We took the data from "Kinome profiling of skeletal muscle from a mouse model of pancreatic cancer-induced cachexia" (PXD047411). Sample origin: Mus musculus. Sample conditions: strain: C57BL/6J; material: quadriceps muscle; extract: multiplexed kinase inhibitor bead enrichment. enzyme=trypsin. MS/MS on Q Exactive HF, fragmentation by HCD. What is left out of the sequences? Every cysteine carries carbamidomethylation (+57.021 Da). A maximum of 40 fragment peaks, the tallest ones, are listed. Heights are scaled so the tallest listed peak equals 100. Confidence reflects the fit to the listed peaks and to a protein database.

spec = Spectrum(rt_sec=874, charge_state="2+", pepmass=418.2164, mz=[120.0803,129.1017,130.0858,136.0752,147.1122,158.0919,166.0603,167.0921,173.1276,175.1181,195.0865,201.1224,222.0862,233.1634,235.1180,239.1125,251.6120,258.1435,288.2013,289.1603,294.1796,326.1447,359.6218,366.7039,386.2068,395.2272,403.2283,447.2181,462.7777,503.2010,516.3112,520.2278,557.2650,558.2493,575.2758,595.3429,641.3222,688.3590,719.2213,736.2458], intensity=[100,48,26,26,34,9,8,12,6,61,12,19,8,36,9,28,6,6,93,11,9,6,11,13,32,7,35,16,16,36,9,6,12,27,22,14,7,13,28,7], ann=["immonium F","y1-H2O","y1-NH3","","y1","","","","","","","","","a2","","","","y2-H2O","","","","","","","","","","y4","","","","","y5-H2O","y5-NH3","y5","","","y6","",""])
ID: FLQGNEK
Confidence: 99%
Other possibilities: none found
Formula: C37H58N10O12
Monoisotopic mass: 834.4236 Da
Cleavages seen: 4 of 6
Protein match: Glycogen debranching enzyme (Agl, F8VPN4)
Protein's organism: Mus musculus
Cleavage: one end was not made by the enzyme